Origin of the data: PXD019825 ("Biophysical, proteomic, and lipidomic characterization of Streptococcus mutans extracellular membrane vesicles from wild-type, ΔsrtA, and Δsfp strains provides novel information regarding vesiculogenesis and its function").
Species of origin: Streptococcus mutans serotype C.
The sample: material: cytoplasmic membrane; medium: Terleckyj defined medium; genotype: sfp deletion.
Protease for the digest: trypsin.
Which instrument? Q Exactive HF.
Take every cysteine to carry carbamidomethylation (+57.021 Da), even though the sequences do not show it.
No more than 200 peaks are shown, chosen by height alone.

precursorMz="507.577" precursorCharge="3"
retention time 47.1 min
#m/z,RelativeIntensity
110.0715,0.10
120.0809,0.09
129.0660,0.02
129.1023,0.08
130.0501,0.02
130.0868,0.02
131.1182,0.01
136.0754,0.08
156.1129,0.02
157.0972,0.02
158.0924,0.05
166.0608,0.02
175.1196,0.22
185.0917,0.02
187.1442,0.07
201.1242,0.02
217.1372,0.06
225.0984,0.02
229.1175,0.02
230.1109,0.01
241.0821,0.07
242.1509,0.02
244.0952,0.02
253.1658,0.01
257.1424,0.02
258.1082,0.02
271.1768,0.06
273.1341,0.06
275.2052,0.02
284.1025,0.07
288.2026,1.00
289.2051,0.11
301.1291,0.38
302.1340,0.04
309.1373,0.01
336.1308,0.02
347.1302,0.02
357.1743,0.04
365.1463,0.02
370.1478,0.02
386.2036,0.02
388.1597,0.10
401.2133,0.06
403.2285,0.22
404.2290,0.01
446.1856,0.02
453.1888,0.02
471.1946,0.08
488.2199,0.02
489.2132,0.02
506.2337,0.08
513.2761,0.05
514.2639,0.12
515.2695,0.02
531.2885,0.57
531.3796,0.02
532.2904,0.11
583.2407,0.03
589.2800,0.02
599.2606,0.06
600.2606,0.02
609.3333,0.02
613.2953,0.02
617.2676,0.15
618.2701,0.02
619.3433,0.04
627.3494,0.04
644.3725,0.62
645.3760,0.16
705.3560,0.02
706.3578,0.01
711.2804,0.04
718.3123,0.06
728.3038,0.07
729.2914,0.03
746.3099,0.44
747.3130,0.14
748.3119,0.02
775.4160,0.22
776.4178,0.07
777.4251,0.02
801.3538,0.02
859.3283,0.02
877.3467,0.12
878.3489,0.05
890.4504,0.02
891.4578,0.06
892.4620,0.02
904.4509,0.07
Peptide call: YHSTQEMLQDLR (very strong, 99%)
Mods: none
Formula: C64H101N19O22S
Matched intensity: 83%
Backbone bonds with an ion: 10 of 11
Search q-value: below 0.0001
Protein: Serine/threonine-protein kinase StkP (pknB, A0AAX1K050)
Taxon: Streptococcus mutans
Order taken from the database: Y1-H2
Interpreted peaks:
288.2026,y2
644.3725,y5
531.2885,y4
746.3099,b6
301.1291,b2
403.2285,y3
775.4160,y6
175.1196,y1
645.3760,y5 13C
617.2676,b5
747.3130,b6 13C
514.2639,y4-NH3
877.3467,b7
532.2904,y4 13C
289.2051,y2 13C
388.1597,b3
110.0715,immonium H
471.1946,b4-H2O
136.0754,immonium Y
728.3038,b6-H2O
776.4178,y6 13C
904.4509,y7
271.1768,y2-NH3
273.1341,a2
718.3123,a6
599.2606,b5-H2O
878.3489,b7 13C
158.0924,y1-NH3
513.2761,y4-H2O
357.1743,int LQD
627.3494,y5-NH3
302.1340,b2 13C
729.2914,b6-NH3
257.1424,y4-H2O^2
386.2036,y3-NH3
225.0984,int HS
242.1509,int LQ
370.1478,b3-H2O
489.2132,b4
446.1856,int STQE
777.4251,y6 13C2
365.1463,b6-NH3^2
618.2701,b5 13C
488.2199,int MLQD
258.1082,int QE
600.2606,b5-H2O 13C
515.2695,y4-NH3 13C
748.3119,b6 13C2
201.1242,int DL-CO
229.1175,int DL
309.1373,b5^2
404.2290,y3 13C